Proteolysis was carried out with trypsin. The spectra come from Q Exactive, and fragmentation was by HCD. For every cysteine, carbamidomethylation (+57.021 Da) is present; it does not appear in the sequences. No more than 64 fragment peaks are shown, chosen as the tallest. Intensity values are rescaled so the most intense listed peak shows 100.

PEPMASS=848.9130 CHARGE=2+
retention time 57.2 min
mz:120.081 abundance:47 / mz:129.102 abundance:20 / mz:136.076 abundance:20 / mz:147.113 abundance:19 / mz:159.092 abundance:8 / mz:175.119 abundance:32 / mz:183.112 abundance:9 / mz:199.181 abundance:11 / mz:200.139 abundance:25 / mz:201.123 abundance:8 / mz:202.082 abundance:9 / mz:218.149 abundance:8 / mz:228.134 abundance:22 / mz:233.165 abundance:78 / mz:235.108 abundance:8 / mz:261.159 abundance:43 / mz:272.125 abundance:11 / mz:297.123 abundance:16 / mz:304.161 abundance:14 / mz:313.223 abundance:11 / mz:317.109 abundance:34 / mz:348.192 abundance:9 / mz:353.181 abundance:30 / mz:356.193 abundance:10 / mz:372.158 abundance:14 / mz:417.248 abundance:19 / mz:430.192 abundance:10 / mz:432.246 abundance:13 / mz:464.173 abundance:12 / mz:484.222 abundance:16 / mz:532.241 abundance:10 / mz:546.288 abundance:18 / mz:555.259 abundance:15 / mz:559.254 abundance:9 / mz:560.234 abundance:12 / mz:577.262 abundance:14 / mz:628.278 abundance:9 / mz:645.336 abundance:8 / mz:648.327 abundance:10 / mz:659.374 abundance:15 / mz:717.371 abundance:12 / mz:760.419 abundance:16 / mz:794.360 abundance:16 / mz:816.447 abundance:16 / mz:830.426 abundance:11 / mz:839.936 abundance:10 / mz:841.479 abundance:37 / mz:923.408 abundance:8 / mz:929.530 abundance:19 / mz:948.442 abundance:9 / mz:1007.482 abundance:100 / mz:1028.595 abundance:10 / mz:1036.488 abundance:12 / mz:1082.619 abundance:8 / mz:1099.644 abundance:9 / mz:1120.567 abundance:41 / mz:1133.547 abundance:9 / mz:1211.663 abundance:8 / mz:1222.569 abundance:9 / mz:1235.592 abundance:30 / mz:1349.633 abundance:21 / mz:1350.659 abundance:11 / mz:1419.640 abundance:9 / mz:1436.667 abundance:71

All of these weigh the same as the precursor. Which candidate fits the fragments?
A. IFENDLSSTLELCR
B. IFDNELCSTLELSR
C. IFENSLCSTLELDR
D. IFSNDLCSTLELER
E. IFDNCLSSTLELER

D
Totals of matched b and y ions: 5 for A, 3 for B, 3 for C, 14 for D and 8 for E.

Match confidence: 0.99
Labelled peaks: 120.08: immonium F, 175.12: y1, 202.08: SN internal, 233.17: a2, 235.11: FS internal, 261.16: b2, 304.16: y2, 317.11: SND internal, 348.19: b3, 417.25: y3, 430.19: SNDL internal, 546.29: y4, 559.25: b5-H2O, 560.23: b5-NH3, 577.26: b5, 659.37: y5, 760.42: y6, 830.43: y7-NH3, 1007.48: y8, 1120.57: y9, 1235.59: y10, 1349.63: y11, 1419.64: y12-NH3, 1436.67: y12